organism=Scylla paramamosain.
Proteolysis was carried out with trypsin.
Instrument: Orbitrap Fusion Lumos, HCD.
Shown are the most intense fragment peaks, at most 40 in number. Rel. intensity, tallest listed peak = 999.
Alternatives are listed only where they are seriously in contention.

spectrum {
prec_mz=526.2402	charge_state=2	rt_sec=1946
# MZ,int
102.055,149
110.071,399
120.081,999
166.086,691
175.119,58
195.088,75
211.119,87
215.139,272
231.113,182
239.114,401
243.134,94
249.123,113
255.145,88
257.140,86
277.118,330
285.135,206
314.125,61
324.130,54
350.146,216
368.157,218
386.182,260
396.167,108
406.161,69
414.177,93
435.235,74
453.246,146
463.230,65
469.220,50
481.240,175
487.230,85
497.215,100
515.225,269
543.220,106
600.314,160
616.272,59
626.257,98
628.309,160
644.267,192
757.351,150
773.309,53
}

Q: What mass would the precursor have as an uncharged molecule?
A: The value is 1050.466 Da, the product of (m/z − 1.00728) and 2.

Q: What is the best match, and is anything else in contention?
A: {"LETHFEEF": 0.99}

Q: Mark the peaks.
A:
| m/z | ion |
|---|---|
| 166.09 | y1 +F |
| 243.13 | b2 +LE |
| 481.24 | b4 +TH |
| 628.31 | b5 +F |
| 757.35 | b6 +E |
| 277.12 | y2-H2O |
| 406.16 | y3-H2O |
| 396.17 | y6-H2O++ |
| 463.23 | b4-H2O |
| 215.14 | a2 |
| 453.25 | a4 |
| 600.31 | a5 |
| 211.12 | internal TH-CO |
| 239.11 | internal TH |
| 257.14 | internal HF-CO |
| 285.14 | internal HF |
| 350.15 | internal ETH-H2O |
| 368.16 | internal ETH |
| 386.18 | internal THF |
| 414.18 | internal HFE |
| 515.23 | internal ETHF |
| 543.22 | internal HFEE |
| 102.06 | immonium E |
| 110.07 | immonium H |
| 120.08 | immonium F |

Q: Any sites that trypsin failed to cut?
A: The peptide contains none.